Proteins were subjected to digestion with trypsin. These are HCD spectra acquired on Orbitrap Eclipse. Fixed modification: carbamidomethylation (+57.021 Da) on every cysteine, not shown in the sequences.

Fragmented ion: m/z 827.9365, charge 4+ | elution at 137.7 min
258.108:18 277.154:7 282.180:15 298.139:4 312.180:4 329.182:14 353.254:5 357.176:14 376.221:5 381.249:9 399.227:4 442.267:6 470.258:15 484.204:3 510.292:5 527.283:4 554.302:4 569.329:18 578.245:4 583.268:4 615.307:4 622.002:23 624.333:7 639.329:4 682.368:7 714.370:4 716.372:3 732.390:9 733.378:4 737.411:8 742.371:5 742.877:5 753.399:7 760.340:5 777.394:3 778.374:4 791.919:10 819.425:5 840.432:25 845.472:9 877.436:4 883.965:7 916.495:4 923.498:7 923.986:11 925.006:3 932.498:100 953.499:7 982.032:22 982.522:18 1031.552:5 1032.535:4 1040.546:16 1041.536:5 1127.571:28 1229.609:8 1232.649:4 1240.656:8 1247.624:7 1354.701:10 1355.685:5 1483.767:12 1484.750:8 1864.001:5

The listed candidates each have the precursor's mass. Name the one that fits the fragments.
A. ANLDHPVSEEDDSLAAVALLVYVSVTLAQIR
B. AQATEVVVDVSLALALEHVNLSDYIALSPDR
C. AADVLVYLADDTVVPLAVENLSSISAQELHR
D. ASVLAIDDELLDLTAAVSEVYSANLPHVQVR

Choice C (AADVLVYLADDTVVPLAVENLSSISAQELHR).

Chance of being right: 0.99
Annotated peaks:
- b3, 258.108
- int YL, 277.154
- int PLA, 282.180
- y2, 312.180
- a4, 329.182
- b4, 357.176
- int LVY, 376.221
- int VPLA, 381.249
- a5, 442.267
- b5, 470.258
- int PLAVE, 510.292
- y4, 554.302
- b6, 569.329
- y17+++, 622.002
- int PLAVEN, 624.333
- y5, 682.368
- b7-H2O, 714.370
- b7, 732.390
- y13-H2O++, 733.378
- y13++, 742.371
- y13++ M+1, 742.877
- y6, 753.399
- y14++, 791.919
- y7, 840.432
- b8, 845.472
- y16++, 883.965
- y17-H2O++, 923.498
- y17-NH3++, 923.986
- y17++, 932.498
- y8, 953.499
- y18++, 982.032
- b10, 1031.552
- y9, 1040.546
- y10, 1127.571
- b12-H2O, 1229.609
- y23++, 1232.649
- y11, 1240.656
- b12, 1247.624
- y12, 1354.701
- y13, 1483.767
- y17, 1864.001